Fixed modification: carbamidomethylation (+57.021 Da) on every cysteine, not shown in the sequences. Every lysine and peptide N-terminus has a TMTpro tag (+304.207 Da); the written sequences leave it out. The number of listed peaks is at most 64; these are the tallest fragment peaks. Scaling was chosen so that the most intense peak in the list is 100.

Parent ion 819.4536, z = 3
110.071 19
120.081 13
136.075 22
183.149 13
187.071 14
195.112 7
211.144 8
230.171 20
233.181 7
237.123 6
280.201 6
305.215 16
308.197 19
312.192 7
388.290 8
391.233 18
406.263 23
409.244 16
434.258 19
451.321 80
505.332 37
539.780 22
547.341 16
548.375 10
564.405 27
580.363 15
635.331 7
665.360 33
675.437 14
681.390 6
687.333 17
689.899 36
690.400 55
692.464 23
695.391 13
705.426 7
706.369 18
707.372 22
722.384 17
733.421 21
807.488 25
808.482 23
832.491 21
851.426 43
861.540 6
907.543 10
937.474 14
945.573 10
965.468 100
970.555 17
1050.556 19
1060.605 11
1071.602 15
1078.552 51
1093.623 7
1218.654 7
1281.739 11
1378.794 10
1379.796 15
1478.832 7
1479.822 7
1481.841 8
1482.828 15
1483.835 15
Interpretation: TVCGENLPPLTYDQLK
How sure: 0.99
Modified residues: only the fixed ones; Elemental formula: C97[13C]14H180N22[15N]4O33S; Calculated mass: 2455.3278 Da; Precursor error: +4.5 ppm; Intensity explained: 66%; Cleavages seen: 14 of 15; Precursor neutral mass: 2455.339 Da; Residues whose order the peaks leave open: P9-L10
What each peak is: {"y1": 451.321, "y2": 564.405, "y3": 692.464, "y4": 807.488, "y5": 970.555, "y6": 1071.602, "y8": 1281.739, "y9": 1378.794, "y9^2+": 689.899, "b1": 406.263, "b2": 505.332, "b3": 665.360, "b4": 722.384, "b5": 851.426, "b6": 965.468, "b7": 1078.552, "y3-NH3": 675.437, "y9-NH3^2+": 681.390, "a6": 937.474, "a7": 1050.556, "LP-CO internal": 183.149, "GE internal": 187.071, "PP internal": 195.112, "LP internal": 211.144, "LPP internal": 308.197, "PLT internal": 312.192, "PPLT internal": 409.244, "PPLTYD internal": 687.333, "imm. Y": 136.075, "cleaved tag": 305.215, "y9^2+ 13C": 690.400, "y9 13C": 1379.796}

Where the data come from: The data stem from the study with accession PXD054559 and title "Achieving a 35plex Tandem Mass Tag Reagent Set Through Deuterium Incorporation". Species of origin: Homo sapiens. Sample conditions: material: cells. The peptides result from digestion with trypsin. Note that fragmentation was by HCD.